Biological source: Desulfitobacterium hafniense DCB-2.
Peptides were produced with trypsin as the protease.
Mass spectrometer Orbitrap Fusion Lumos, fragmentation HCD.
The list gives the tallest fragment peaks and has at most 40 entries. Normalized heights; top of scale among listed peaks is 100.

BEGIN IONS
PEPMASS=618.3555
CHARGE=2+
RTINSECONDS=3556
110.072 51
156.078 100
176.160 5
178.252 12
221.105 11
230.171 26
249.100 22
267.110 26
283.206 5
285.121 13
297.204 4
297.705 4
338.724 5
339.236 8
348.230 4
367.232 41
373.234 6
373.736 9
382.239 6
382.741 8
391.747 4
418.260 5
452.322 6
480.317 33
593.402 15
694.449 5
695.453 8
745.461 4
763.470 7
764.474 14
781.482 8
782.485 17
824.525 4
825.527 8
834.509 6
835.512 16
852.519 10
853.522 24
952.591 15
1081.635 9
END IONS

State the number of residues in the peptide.
It has 9 residues.

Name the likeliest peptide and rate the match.
* (+229.16)-HIITSAVEH, 99%

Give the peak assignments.
H immonium 110.072
y1 156.078
tag ion 230.171
y2-H2O 267.110
y2 285.121
b4-H2O(2+) 338.724
a1 339.236
b1 367.232
b5-H2O(2+) 382.239
a2 452.322
b2 480.317
b3 593.402
b4 694.449
b5-H2O 763.470
b5 781.482
a6 824.525
b6-H2O 834.509
b6 852.519

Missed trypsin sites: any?
It has none.

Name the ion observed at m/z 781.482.
That's b5 at m/z 781.482, in other words the first 5 residues (HIITS), charge 1+.